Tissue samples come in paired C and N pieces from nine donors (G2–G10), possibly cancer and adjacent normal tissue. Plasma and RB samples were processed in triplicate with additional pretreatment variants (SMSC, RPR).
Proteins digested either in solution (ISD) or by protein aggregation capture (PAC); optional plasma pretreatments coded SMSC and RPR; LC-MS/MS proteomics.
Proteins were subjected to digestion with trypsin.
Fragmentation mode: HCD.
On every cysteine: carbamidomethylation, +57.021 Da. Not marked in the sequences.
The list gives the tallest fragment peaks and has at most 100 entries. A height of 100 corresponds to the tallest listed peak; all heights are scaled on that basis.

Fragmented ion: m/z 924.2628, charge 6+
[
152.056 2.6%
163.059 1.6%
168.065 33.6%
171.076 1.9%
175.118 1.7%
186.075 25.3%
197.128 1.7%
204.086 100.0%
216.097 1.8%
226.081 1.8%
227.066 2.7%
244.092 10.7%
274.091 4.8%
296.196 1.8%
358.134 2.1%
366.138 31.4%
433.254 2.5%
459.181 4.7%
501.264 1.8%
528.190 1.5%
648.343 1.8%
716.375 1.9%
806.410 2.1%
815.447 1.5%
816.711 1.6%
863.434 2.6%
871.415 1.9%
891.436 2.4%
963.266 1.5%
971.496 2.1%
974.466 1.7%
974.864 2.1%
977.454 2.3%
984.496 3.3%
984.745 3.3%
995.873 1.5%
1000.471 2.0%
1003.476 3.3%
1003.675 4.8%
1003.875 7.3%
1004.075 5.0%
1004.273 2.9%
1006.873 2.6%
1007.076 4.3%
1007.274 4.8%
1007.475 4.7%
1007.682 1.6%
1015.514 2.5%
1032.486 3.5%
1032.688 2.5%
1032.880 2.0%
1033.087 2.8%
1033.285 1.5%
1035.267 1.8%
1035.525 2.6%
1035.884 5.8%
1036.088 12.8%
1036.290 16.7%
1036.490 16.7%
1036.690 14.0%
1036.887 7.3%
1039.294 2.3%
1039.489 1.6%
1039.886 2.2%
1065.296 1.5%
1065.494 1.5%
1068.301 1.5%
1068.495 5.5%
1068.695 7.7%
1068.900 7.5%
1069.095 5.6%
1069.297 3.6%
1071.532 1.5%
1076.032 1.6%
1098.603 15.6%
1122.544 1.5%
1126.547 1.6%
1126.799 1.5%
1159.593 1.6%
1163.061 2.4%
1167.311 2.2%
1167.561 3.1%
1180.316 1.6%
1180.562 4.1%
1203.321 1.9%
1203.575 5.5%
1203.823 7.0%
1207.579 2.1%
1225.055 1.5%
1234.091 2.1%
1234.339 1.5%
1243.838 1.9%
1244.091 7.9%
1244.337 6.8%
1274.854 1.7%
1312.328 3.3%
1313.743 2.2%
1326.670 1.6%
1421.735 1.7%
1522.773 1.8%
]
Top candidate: no confident match